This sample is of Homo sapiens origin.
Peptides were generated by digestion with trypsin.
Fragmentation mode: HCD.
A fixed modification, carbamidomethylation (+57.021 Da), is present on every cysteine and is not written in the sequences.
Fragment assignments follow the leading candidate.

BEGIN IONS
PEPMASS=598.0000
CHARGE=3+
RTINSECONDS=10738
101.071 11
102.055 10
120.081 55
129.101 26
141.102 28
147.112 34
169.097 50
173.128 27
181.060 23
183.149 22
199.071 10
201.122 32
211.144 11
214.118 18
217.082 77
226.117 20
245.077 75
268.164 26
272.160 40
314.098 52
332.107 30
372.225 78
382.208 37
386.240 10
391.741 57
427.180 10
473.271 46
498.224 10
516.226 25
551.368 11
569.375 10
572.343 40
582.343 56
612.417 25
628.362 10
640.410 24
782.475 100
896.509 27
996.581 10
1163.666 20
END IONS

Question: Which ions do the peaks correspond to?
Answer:
| m/z | ion |
|---|---|
| 147.112 | y(1) |
| 372.225 | y(3) |
| 473.271 | y(4) |
| 572.343 | y(5) |
| 782.475 | y(7) |
| 391.741 | y(7)++ |
| 896.509 | y(8) |
| 1163.666 | y(11) |
| 582.343 | y(11)++ |
| 245.077 | b(2) |
| 332.107 | b(3) |
| 516.226 | b(5) |
| 129.101 | y(1)-H2O |
| 314.098 | b(3)-H2O |
| 427.180 | b(4)-H2O |
| 498.224 | b(5)-H2O |
| 217.082 | a(2) |
| 141.102 | int PA-CO |
| 169.097 | int PA |
| 173.128 | int SL-CO |
| 183.149 | int LP-CO |
| 201.122 | int SL |
| 211.144 | int LP |
| 214.118 | int VN |
| 226.117 | int PQ |
| 268.164 | int PAV |
| 272.160 | int SLA |
| 382.208 | int PAVN |
| 101.071 | immonium Q |
| 102.055 | immonium E |

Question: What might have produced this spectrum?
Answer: {"DESLALPAVNPLVTPQK": "99%"}

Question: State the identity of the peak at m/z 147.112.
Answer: mz=147.112; ion=y(1); description=the last residue (K), charge 1+

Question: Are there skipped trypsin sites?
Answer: No site was missed.

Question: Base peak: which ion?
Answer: m/z 782.475 represents y(7), namely the last 7 residues (PLVTPQK), charge 1+.

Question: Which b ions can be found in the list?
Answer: b2, b3 and b5.